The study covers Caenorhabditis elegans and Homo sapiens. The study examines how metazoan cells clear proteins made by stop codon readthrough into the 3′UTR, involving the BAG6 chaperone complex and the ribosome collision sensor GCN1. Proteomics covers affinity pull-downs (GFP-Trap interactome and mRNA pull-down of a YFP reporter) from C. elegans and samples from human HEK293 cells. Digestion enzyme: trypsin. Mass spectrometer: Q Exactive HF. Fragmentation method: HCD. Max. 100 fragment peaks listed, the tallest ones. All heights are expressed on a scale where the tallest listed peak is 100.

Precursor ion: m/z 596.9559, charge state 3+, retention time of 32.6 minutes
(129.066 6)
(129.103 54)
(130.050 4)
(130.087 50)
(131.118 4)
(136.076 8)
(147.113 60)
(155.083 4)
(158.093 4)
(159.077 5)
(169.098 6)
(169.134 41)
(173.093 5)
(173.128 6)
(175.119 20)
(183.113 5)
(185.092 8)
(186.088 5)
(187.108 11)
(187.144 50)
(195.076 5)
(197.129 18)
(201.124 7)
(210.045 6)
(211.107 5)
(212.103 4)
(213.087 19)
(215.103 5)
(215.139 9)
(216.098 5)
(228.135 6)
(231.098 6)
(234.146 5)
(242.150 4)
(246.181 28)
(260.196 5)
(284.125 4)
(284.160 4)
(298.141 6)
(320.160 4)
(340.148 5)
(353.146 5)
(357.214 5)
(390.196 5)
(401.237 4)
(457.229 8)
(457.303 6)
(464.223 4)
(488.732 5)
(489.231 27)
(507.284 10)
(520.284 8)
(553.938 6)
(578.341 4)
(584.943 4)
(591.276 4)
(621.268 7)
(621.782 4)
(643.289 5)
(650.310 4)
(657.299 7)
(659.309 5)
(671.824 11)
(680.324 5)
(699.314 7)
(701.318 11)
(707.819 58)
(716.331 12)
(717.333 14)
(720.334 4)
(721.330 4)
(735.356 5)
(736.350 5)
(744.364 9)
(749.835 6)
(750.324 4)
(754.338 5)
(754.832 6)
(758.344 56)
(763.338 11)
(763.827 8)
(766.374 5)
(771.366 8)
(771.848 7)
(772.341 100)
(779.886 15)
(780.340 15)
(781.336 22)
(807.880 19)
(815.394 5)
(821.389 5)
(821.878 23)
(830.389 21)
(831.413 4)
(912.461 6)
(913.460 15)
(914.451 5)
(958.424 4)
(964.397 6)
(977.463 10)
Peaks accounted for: 129.103 y1-H2O | 130.050 b1 | 130.087 y1-NH3 | 147.113 y1 | 213.087 b2-H2O | 231.098 b2 | 246.181 y2 | 284.125 b3-H2O | 357.214 y3-H2O | 553.938 y14^3+ | 591.276 prec-NH3^3+ | 650.310 b11^2+ | 671.824 y11-NH3^2+ | 701.318 b6 | 707.819 b12^2+ | 735.356 y12-H2O^2+ | 744.364 y12^2+ | 763.338 b13-H2O^2+ | 763.827 b13-NH3^2+ | 771.366 y13-NH3^2+ | 772.341 b13^2+ | 779.886 y13^2+ | 821.878 b14^2+ | 958.424 b8
Candidate: [+42.0106]-STAQRDEQNARDEVK
Confidence in the match: 0.98
Other candidates: none
Formula: C70H117N25O30
Theoretical neutral mass: 1787.8398 Da
Share of listed intensity explained: 43%
Bond coverage: 9 of 14
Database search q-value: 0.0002
From protein: Protein containing ALS2cr12 (ALS2CR12) signature (B0507.8, Q22882)
Location: 2-16
Measured neutral mass: 1787.846 Da
Order not shown by the fragments: Q4-D6, E7-Q8, N9-R11